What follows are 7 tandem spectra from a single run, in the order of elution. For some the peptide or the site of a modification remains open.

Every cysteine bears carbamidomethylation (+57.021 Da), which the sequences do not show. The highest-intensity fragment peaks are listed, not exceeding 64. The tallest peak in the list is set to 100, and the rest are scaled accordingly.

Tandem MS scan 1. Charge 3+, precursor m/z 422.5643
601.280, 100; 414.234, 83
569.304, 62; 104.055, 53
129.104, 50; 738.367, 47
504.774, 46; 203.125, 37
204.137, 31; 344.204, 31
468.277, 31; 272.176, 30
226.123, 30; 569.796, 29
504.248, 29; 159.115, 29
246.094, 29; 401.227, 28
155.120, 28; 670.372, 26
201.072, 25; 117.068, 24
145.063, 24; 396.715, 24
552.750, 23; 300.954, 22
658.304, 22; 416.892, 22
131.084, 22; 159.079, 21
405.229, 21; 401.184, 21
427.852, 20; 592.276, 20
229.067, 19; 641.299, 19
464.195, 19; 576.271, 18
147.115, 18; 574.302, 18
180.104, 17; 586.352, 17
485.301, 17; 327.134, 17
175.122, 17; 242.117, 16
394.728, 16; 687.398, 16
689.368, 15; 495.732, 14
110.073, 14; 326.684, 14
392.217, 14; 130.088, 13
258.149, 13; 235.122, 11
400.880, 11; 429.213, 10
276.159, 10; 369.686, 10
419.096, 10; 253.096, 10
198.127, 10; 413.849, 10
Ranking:
1) KEYGTTTGRPR (99%)
Bonds covered: 7 of 10
Measured neutral mass: 1264.671 Da
Peak assignments: y1 at 175.122, y2 at 272.176, y4 at 485.301, y5 at 586.352, y6 at 687.398, y6++ at 344.204, y7++ at 394.728, y9++ at 504.774, b2 at 258.149, y4-NH3 at 468.277, y6-NH3 at 670.372, y8-H2O++ at 414.234, prec-NH3+++ at 416.892

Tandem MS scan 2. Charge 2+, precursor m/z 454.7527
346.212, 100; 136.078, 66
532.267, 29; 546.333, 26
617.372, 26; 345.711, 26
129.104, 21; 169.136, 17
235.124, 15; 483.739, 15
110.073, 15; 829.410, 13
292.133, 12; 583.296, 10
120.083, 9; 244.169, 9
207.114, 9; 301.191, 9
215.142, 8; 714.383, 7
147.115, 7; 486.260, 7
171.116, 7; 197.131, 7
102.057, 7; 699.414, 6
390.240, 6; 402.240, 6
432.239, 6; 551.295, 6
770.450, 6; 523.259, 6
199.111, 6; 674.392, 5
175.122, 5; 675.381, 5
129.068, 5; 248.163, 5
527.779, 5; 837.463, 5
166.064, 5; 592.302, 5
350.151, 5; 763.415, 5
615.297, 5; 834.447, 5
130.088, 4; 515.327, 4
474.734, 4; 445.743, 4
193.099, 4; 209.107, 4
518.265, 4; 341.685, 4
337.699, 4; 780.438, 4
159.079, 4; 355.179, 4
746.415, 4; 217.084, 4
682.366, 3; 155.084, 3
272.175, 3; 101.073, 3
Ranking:
1) AGYAGVAATK (99%)
Bonds covered: 7 of 9
Measured neutral mass: 907.491 Da
Peak assignments: y1 at 147.115, y2 at 248.163, y4 at 390.240, y6 at 546.333, y7 at 617.372, y8 at 780.438, y9 at 837.463, b2 at 129.068, b3 at 292.133, y1-H2O at 129.104, y1-NH3 at 130.088, y3-H2O at 301.191, y8-NH3 at 763.415, a2 at 101.073, prec-H2O++ at 445.743, imm. Y at 136.078

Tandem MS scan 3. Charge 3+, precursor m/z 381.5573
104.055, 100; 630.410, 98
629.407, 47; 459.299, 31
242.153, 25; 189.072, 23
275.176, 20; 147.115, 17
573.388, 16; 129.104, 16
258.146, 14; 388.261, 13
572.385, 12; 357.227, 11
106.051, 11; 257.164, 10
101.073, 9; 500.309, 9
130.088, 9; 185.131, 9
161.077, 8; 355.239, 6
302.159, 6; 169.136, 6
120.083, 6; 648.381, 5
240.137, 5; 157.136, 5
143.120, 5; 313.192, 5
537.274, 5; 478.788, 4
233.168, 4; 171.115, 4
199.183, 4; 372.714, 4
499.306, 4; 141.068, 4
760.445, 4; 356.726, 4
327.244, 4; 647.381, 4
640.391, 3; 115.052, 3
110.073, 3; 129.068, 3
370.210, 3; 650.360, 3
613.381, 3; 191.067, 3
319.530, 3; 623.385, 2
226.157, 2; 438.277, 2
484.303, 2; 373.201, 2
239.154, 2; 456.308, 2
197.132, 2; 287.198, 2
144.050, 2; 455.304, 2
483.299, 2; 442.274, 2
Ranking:
1) GGAPVHYSLIK selected as M+1 (80%)
2) anything else (20%)
Measured neutral mass: 1141.650 Da (M+1 peak)
Peak assignments: y1 at 147.115, y5 at 623.385, y6 at 760.445, y8++ at 478.788, y8+++ at 319.530, b2 at 115.052, y1-H2O at 129.104, y1-NH3 at 130.088, imm. H at 110.073

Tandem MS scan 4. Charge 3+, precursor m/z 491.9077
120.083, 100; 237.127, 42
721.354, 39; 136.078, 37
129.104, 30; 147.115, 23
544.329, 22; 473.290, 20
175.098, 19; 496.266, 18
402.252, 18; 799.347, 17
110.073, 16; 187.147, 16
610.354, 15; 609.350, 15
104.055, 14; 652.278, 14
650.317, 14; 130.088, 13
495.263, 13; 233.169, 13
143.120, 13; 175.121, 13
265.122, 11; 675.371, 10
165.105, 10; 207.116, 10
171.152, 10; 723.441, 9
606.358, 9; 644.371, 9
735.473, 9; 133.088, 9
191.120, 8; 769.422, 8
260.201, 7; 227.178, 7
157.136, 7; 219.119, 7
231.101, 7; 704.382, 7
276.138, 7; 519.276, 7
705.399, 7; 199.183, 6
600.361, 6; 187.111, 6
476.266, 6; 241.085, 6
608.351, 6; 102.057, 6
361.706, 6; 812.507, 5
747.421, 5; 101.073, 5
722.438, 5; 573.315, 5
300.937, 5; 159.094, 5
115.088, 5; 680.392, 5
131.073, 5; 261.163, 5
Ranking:
1) HEQN[Deamidated]AAFMAAGIGR (75%)
2) HEQ[Deamidated]NAAFMAAGIGR (5%)
3) anything else (20%)
Localization is not certain.
Measured neutral mass: 1472.701 Da
Peak assignments under the best match: y1 at 175.121, y4 at 402.252, y5 at 473.290, y6 at 544.329, y7 at 675.371, b6 at 652.278, b7 at 799.347, imm. Q at 101.073, imm. E at 102.057, imm. M at 104.055, imm. H at 110.073, imm. F at 120.083

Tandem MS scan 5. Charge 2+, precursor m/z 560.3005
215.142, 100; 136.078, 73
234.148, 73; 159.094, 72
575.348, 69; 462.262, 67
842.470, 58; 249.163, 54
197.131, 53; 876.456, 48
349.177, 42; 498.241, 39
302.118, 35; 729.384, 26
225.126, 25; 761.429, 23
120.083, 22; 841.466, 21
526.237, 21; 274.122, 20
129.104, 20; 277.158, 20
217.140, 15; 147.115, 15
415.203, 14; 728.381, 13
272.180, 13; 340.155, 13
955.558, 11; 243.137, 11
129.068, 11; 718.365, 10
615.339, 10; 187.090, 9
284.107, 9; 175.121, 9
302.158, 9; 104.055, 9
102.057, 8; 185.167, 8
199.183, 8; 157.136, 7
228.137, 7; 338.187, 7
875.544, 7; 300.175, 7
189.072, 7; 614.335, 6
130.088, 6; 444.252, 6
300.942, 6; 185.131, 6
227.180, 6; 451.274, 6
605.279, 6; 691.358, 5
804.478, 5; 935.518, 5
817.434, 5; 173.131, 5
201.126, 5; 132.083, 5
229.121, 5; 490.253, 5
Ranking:
1) EIDWILDSK selected as M+1 (99%)
Bonds covered: 7 of 8
Measured neutral mass: 1118.586 Da (M+1 peak)
Peak assignments: y1 at 147.115, y2 at 234.148, y3 at 349.177, y4 at 462.262, y5 at 575.348, y6 at 761.429, y7 at 876.456, b2 at 243.137, y1-H2O at 129.104, y1-NH3 at 130.088, y4-H2O at 444.252, b2-H2O at 225.126, b3-H2O at 340.155, b4-H2O at 526.237, a1 at 102.057, a2 at 215.142, internal-IL-CO at 199.183, internal-ID-CO at 201.126, internal-IL at 227.180, internal-ID at 229.121, internal-WI-CO at 272.180, internal-DW-CO at 274.122, internal-WI at 300.175, internal-DW at 302.118, internal-IDW at 415.203, imm. W at 159.094

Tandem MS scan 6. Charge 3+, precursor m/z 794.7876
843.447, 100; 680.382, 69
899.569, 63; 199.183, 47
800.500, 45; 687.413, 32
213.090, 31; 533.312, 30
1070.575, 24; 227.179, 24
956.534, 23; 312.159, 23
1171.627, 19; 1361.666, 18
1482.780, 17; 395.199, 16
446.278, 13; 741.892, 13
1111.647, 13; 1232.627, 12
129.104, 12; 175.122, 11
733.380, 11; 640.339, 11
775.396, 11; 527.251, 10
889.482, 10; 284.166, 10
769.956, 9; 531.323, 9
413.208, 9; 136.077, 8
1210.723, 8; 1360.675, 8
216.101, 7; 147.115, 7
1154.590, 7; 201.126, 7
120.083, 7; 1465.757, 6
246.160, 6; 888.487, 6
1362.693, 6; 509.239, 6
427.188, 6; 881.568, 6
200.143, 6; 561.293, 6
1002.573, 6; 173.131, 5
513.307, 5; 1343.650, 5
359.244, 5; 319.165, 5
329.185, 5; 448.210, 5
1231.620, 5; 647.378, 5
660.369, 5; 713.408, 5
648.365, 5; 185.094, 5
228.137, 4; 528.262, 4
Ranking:
1) KTTTVGVIVPDVTNLYFSSLAR selected as M+1 (99%)
Bonds covered: 15 of 21
Measured neutral mass: 2381.341 Da (M+1 peak)
Peak assignments: y1 at 175.122, y2 at 246.160, y3 at 359.244, y4 at 446.278, y5 at 533.312, y6 at 680.382, y7 at 843.447, y8 at 956.534, y9 at 1070.575, y10 at 1171.627, y13 at 1482.780, y13++ at 741.892, b5 at 531.323, b7 at 687.413, b8 at 800.500, b9 at 899.569, b11 at 1111.647, b12 at 1210.723, b14++ at 713.408, b15++ at 769.956, y10-NH3 at 1154.590, y13-NH3 at 1465.757, y13-NH3++ at 733.380, b5-H2O at 513.307, b13-H2O++ at 647.378, internal-TV-CO at 173.131, internal-PD-CO at 185.094, internal-NL-CO at 200.143, internal-TV at 201.126, internal-PD at 213.090, internal-TN at 216.101, internal-NL at 228.137, internal-VPD at 312.159, internal-TNL at 329.185, internal-PDVT at 413.208, internal-PDVTN at 527.251, internal-PDVTNL at 640.339, imm. F at 120.083, imm. Y at 136.077

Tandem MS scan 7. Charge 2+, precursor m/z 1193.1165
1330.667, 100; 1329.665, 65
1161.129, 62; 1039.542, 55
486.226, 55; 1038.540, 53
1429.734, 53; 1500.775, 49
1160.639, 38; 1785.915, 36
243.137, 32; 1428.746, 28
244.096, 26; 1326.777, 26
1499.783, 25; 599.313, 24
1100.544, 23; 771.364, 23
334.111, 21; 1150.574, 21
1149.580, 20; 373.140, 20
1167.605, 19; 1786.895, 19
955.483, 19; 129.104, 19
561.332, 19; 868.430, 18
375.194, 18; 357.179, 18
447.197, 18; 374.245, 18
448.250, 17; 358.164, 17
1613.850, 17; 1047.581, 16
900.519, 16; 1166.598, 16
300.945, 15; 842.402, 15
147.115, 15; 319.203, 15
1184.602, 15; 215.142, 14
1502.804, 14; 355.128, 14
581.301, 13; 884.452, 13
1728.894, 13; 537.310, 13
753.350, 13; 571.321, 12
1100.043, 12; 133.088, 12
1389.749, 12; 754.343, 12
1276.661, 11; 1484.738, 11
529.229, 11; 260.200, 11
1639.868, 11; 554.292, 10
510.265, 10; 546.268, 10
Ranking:
1) DM[Oxidation]AIVAQHLLNDFPEIIETAK selected as M+1 (75%)
2) DM[Oxidation]AIVAQ[Deamidated]HLLNDFPEIIETAK (10%)
A deamidated peptide is hard to tell from a heavier isotope of the unmodified one.
Measured neutral mass: 2384.218 Da (M+1 peak)
Peak assignments under the best match: y1 at 147.115, y3 at 319.203, y4 at 448.250, y5 at 561.332, y8 at 900.519, y9 at 1047.581, y11 at 1276.661, y12 at 1389.749, b3 at 334.111, b4 at 447.197, b5 at 546.268, b13 at 1484.738, y1-H2O at 129.104

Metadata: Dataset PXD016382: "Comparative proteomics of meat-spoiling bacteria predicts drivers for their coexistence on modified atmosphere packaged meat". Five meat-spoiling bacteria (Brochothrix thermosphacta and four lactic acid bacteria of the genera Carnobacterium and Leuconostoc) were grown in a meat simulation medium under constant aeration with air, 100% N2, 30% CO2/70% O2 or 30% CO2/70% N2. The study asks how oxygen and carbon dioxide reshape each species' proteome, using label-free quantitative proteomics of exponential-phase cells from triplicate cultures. Conditions of this sample: material: bacterial cells; medium: meat simulation medium; time: exponential growth phase. The protease here was trypsin. Run on Q Exactive HF-X, fragmented with HCD.